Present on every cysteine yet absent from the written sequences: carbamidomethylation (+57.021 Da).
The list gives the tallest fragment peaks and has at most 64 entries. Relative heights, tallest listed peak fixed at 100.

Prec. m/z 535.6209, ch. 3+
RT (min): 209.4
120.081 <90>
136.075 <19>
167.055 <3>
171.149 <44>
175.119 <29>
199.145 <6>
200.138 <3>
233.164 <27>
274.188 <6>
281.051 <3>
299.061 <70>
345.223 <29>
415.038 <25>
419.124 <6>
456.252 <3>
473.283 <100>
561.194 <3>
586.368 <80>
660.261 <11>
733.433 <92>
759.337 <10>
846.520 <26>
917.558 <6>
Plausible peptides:
1) VVDGMDAALFIQAVR 99%
Error: +1.0 ppm
Backbone bonds with an ion: 9 of 14
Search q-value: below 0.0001
Order not fixed by the main ion series: D3-A7
Fragment annotation: 175.119 (y1) | 274.188 (y2) | 345.223 (y3) | 473.283 (y4) | 586.368 (y5) | 733.433 (y6) | 846.520 (y7) | 917.558 (y8) | 199.145 (b2) | 759.337 (b8) | 456.252 (y4-NH3) | 171.149 (a2) | 419.124 (int DGMD) | 120.081 (F immonium)

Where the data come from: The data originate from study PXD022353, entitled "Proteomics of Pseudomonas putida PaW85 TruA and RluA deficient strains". Sample from Pseudomonas putida KT2440. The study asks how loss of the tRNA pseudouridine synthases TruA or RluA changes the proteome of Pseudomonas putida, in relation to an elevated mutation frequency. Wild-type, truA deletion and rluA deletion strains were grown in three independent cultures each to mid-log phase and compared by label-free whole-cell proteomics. Proteins were proteolysed with trypsin. Source instrument: LTQ Orbitrap XL.